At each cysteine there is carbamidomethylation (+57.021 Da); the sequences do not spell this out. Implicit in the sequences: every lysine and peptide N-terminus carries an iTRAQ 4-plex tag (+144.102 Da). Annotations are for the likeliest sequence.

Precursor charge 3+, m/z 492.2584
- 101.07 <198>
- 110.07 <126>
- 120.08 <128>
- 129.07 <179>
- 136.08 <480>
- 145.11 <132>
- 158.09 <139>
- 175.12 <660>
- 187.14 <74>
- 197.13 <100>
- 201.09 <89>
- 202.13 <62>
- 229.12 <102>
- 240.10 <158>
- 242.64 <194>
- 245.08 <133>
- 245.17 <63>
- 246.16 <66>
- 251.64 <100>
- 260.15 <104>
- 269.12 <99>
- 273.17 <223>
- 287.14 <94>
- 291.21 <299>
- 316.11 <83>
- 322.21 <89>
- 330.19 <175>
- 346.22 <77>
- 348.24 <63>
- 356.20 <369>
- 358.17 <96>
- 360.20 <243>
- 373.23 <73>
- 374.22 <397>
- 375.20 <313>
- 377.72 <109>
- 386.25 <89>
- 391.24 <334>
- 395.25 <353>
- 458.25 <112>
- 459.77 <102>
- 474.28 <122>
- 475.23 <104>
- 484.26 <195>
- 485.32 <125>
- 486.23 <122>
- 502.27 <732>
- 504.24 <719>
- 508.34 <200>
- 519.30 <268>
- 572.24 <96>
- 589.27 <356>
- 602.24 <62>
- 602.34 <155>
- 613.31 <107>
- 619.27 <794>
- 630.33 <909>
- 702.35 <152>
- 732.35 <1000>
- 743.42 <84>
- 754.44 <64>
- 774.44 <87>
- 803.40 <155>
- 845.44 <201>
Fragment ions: 732.35 (y6), 630.33 (b5), 619.27 (y5), 502.27 (b4), 504.24 (y4), 175.12 (y1), 374.22 (b3), 356.20 (b3-H2O), 375.20 (y3), 273.17 (b2), 845.44 (y7), 101.07 (imm(Q)), 484.26 (b4-H2O), 602.34 (a5), 158.09 (y1-NH3), 245.08 (internal-DE), 145.11 (intact tag), 474.28 (a4), 486.23 (y4-H2O), 613.31 (b5-NH3), 229.12 (internal-LD), 358.17 (y3-NH3), 287.14 (y2-NH3), 201.09 (internal-EA), 743.42 (b6), 316.11 (internal-DEA), 346.22 (a3), 245.17 (a2), 202.13 (b1), 602.24 (y5-NH3)
Matches:
1. GATQQILDEAER: 99%
PTMs: only the fixed ones; Molecular formula: C58[13C]3H103N18[15N]O23; Monoisotopic mass: 1473.7545 Da; Matched intensity: 61%; Backbone bonds with an ion: 10 of 11; From protein: T-complex protein 1 subunit beta (Cct2, P80314); Protein's organism: Mus musculus; Precursor neutral mass: 1473.753 Da

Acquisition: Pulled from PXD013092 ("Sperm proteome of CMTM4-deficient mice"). The sample was obtained from Mus musculus. Sample details: material: sperm; itraq mix: Cmtm4 knockout and wild type. The proteins had been digested by trypsin. MS instrument: Q Exactive.